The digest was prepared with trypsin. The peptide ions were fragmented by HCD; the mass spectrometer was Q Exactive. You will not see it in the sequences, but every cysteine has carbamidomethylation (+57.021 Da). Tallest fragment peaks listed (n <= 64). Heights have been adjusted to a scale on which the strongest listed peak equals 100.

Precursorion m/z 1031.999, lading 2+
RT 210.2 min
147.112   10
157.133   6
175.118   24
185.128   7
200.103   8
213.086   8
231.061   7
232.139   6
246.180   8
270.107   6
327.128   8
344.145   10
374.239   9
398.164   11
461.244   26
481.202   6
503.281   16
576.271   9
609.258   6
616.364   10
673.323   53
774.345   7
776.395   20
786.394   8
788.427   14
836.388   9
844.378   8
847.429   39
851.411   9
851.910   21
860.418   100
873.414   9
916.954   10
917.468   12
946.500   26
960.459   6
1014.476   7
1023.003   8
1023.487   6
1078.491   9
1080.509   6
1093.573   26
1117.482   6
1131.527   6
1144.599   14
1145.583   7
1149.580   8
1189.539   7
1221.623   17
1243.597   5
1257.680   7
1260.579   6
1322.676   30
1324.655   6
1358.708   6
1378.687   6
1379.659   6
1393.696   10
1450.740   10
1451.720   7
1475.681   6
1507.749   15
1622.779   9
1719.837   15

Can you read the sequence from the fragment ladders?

With a charge of 2+, the precursor at m/z 1031.999 amounts to 2061.983 Da as a neutral molecule.

The y ions, taken from the C-terminus, build up from water plus a proton (19.018):
y1 147.112: +128.094 = K
y2 246.180: +99.068 = V
y3 374.239: +128.059 = Q
y4 503.281: +129.042 = E
y5 616.364: +113.083 = L/I
y6 776.395: +160.031 = C(+57.02)
y7 847.429: +71.034 = A
y8 946.500: +99.071 = V
y9 1093.573: +147.073 = F
y10 1221.623: +128.050 = Q
y11 1322.676: +101.053 = T
y12 1393.696: +71.020 = A
y 1507.749: +114.053 = a gap consistent with N, or G + G
y 1622.779: +115.030 = D
y 1719.837: +97.058 = P
Step from the last y ion to MH+: 343.15 = an unread stretch

b ladder (N-terminus first), start = proton (1.007):
b2 231.061: +230.054 = a gap consistent with D + D
b3 344.145: +113.084 = L/I
b 1117.482: +773.337 = an unread stretch

So far the sequence reads <gap 230.054>LPD<gap 114.053>ATQFVACLEQVK, with masses in place of the unread parts. L stands for leucine or isoleucine, which have the same mass.

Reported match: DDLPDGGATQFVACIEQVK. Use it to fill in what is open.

The gap of 230.054 is DD, calculated 230.054.
The gap of 114.053 is GG, calculated 114.043.
The whole peptide comes to 2061.968 Da, against 2061.983 measured.

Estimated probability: 90%
Peak labels:
ion	m/z
y1	147.112
y2	246.180
y3	374.239
y4	503.281
y5	616.364
y6	776.395
y7	847.429
y8	946.500
y9	1093.573
y10	1221.623
y11	1322.676
y12	1393.696
y13	1450.740
y14	1507.749
y15	1622.779
y16	1719.837
y16^2	860.418
y17^2	916.954
b2	231.061
b3	344.145
b11	1117.482
y16-H2O^2	851.411
y16-NH3^2	851.910
parent-NH3^2	1023.487
int. PD	213.086
int. PDG	270.107
int. PDGG	327.128
int. PDGGA	398.164